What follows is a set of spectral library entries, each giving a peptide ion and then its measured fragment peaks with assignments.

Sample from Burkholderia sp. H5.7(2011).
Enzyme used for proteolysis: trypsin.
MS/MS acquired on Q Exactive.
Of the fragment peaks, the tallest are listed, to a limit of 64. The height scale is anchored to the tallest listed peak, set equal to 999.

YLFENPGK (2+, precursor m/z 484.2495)
70.066; 136 <imm. P> | 72.082; 153 | 74.061; 23 | 84.045; 26 <imm. E-H2O>
84.081; 97 <imm. K-NH3> | 86.097; 528 <imm. L/I> | 87.056; 19 <imm. N> | 91.055; 16
101.072; 26 | 102.055; 16 <imm. E> | 104.053; 21 | 110.072; 46
115.087; 16 | 120.081; 225 <imm. F> | 129.103; 106 <y1-H2O> | 130.087; 30 <y1-NH3>
131.082; 16 | 136.076; 999 <imm. Y> | 143.118; 41 | 147.113; 58 <y1>
159.077; 18 | 169.133; 15 | 171.113; 15 | 175.119; 62
183.150; 22 | 185.165; 83 | 186.124; 16 <y2-H2O> | 187.108; 23 <y2-NH3>
201.123; 15 | 204.135; 53 <y2> | 212.102; 17 <int NP> | 213.160; 19
214.101; 17 | 233.165; 25 | 244.092; 17 <int EN> | 248.161; 16
249.160; 552 <a2> | 277.118; 44 <int FE> | 277.155; 102 <b2> | 283.144; 63
283.177; 38 <y3-H2O> | 301.187; 486 <y3> | 353.184; 16 | 391.160; 38 <int FEN>
394.159; 20 | 397.220; 17 <y4-H2O> | 398.206; 50 <y4-NH3> | 415.230; 132 <y4>
518.263; 18 | 524.309; 17 | 526.263; 21 <y5-H2O> | 527.246; 18 <y5-NH3>
544.273; 80 <y5> | 585.313; 17 | 637.332; 15 | 649.304; 16 <b5-H2O>
653.310; 15 | 655.354; 24 | 655.873; 18 | 656.365; 51
691.341; 389 <y6> | 754.398; 42 | 757.383; 17 | 804.425; 81 <y7>
Certainty: near certain, 99%

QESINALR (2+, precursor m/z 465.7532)
69.046; 99 | 70.066; 290 | 72.082; 178 | 74.061; 464
84.045; 511 <imm. E-H2O> | 84.081; 362 | 86.097; 999 <imm. L/I> | 99.056; 126
101.071; 155 <a1> | 102.055; 299 <imm. E> | 117.066; 199 | 120.081; 75
127.050; 124 | 129.066; 65 | 129.103; 394 | 130.051; 111
130.087; 260 | 143.118; 61 | 145.061; 184 | 147.113; 497
159.077; 127 | 173.129; 225 | 175.119; 302 <y1> | 195.076; 176
201.124; 83 | 212.103; 196 | 213.087; 205 | 230.115; 70 <a2>
240.098; 149 <b2-H2O> | 241.082; 260 <b2-NH3> | 256.093; 114 | 288.204; 107 <y2>
301.188; 160 | 303.684; 77 | 315.204; 64 | 318.216; 63
327.130; 73 <b3-H2O> | 328.193; 121 | 342.131; 83 | 359.238; 167 <y3>
374.240; 79 | 389.131; 61 | 395.194; 80 | 414.271; 112
427.909; 63 | 431.259; 504 | 445.587; 67 | 447.744; 86
456.258; 92 <y4-NH3> | 456.749; 500 <p-H2O^2> | 457.742; 83 | 473.284; 593 <y4>
482.188; 109 | 515.319; 62 | 532.346; 62 | 544.345; 297
546.365; 72 | 572.344; 156 | 586.371; 123 <y5> | 589.365; 85
659.374; 441 | 673.399; 567 <y6> | 770.402; 101 | 788.417; 214
Certainty: near certain, 99%

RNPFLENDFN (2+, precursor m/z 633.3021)
88.040; 32 <imm. D> | 101.071; 49 | 102.055; 61 <imm. E> | 103.055; 30
110.072; 71 | 120.081; 986 <imm. F> | 127.087; 56 | 129.103; 219
130.087; 46 | 131.082; 28 | 133.061; 517 <y1> | 136.076; 102
143.118; 47 | 147.113; 53 | 159.077; 30 | 169.098; 30
171.114; 32 | 173.128; 46 | 175.120; 78 | 178.054; 40
185.165; 45 | 187.108; 55 | 187.145; 28 | 201.124; 36
204.135; 33 | 215.140; 34 | 226.082; 49 | 230.078; 87 <int ND>
235.107; 80 | 243.132; 45 | 244.142; 35 | 258.142; 34
261.157; 43 | 263.103; 105 <y2-NH3> | 271.152; 194 <b2> | 280.130; 139 <y2>
324.083; 32 | 341.109; 83 <int END-H2O> | 359.121; 65 <int END> | 377.143; 42 <y3-H2O>
472.201; 48 <int LEND> | 487.276; 81 <a4> | 493.739; 65 <b8^2> | 506.236; 27
515.273; 262 <b4> | 562.260; 36 | 579.794; 37 | 600.364; 146 <a5>
605.304; 54 | 628.357; 350 <b5> | 716.326; 29 <int PFLEND> | 729.405; 65 <a6>
757.400; 305 <b6> | 821.407; 31 | 843.443; 40 <a7> | 867.426; 31
871.445; 109 <b7> | 914.486; 57 | 915.501; 29 | 968.465; 31 <b8-H2O>
969.445; 86 <b8-NH3> | 986.470; 999 <b8> | 1105.543; 39 <a9> | 1133.534; 106 <b9>
Certainty: near certain, 99%

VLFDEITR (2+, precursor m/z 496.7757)
70.066; 74 | 72.082; 683 <imm. V> | 74.061; 20 <imm. T> | 84.045; 26 <imm. E-H2O>
84.081; 26 | 86.097; 754 <imm. L/I> | 101.071; 12 | 102.056; 21 <imm. E>
110.072; 29 | 112.087; 15 <imm. R-NH3> | 120.081; 334 <imm. F> | 129.103; 33
136.076; 20 | 147.113; 11 | 157.134; 12 | 158.092; 19 <y1-NH3>
159.077; 11 | 175.119; 135 <y1> | 185.165; 927 <a2> | 187.145; 22 <int IT-CO>
197.129; 11 <int IT-H2O> | 201.124; 17 | 208.441; 19 | 213.160; 303 <b2>
215.139; 15 <int IT> | 217.098; 15 | 233.165; 74 <int LF-CO> | 235.108; 32 <int FD-CO>
245.076; 21 <int DE> | 259.141; 48 <y2-NH3> | 261.160; 23 <int LF> | 263.103; 57 <int FD>
276.166; 54 <y2> | 358.162; 11 <int DEI> | 372.225; 15 <y3-NH3> | 376.188; 12 <int LFD>
389.251; 89 <y3> | 390.697; 16 <y6^2> | 392.145; 77 <int FDE> | 477.233; 16
493.254; 14 | 500.281; 26 <y4-H2O> | 505.226; 18 <int LFDE> | 518.294; 365 <y4>
560.313; 12 | 616.296; 13 <y5-NH3> | 633.321; 384 <y5> | 675.344; 14
750.383; 19 | 762.376; 16 <y6-H2O> | 763.366; 27 <y6-NH3> | 780.389; 999 <y6>
788.388; 11 | 893.474; 143 <y7>
Certainty: near certain, 99%